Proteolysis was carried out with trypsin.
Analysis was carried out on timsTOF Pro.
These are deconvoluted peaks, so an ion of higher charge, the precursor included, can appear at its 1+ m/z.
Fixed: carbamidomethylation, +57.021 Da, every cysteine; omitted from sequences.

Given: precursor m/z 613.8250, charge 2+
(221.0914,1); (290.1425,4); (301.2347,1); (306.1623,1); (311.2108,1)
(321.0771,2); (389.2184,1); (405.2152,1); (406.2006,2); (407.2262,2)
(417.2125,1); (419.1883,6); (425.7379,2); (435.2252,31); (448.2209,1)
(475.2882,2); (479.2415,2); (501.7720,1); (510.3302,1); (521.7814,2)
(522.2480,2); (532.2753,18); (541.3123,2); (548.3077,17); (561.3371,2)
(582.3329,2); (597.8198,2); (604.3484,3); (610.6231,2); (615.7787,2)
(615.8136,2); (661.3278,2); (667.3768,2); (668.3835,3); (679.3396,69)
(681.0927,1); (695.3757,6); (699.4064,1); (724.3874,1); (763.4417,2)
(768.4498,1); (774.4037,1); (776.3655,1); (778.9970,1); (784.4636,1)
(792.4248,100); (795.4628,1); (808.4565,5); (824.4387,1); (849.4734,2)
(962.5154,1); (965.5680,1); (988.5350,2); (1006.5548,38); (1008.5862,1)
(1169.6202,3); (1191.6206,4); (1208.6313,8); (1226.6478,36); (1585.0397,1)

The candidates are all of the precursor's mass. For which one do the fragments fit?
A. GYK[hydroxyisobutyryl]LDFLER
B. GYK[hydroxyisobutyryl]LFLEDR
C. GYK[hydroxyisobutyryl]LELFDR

GYK[hydroxyisobutyryl]LFLEDR, option B. Compare the matched b and y ions: 7 for A, 12 for B and 8 for C.

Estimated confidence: probable
Ion assignments: b2+ (221.09), y2+ (290.14), a3+ (407.23), b3-H2O+ (417.21), y3+ (419.19), b3+ (435.23), int. K[hydroxyisobutyryl]LF (475.29), y4+ (532.28), b4+ (548.31), y5-H2O+ (661.33), a5+ (667.38), y5+ (679.34), b5+ (695.38), y6+ (792.42), b6+ (808.46), y7+ (1006.55), y8+ (1169.62), parent+ (1226.65)